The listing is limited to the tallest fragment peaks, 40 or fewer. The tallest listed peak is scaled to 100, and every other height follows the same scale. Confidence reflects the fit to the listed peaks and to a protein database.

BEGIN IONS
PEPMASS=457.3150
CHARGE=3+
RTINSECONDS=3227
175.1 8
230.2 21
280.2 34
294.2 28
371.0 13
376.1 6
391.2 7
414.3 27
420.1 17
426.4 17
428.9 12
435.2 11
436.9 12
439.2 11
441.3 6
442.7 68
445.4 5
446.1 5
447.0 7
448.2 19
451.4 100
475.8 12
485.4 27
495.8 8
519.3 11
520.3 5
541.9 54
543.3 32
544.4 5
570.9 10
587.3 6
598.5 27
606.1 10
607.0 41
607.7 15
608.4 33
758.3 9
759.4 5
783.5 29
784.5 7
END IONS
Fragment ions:
175.1 y1
783.5 y7
587.3 b1
294.2 b1++
428.9 b4++
485.4 b5++
541.9 b6++
598.5 b7++
451.4 prec-H2O+++
784.5 y7 isotope
Possible peptides:
- [TMT6plex]-K[TMT6plex]PATLLLR	0.95
Modifications: a TMT 6/10/11-plex tag on the N-terminus and a TMT 6/10/11-plex tag on K1 | Formula: C58[13C]8H118N14[15N]2O14 | Theoretical neutral mass: 1368.9223 Da | Error: +0.7 ppm | Share of listed intensity explained: 38% | Bonds covered: 5 of 7 | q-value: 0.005 | Organism: Mus musculus | Observed mass: 1368.923 Da

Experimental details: Species in the dataset: Homo sapiens and Mus musculus. Sample details: material: hippocampus; tmt channels: Ubqln2 knockout and wild type littermates mixed; method: TMT10-plex SPS-MS3, Orbitrap Fusion; fraction: 1. Proteolytic enzyme: trypsin. The technique used to fragment the peptides was CID. Expect fragment mass errors of up to 0.5 m/z.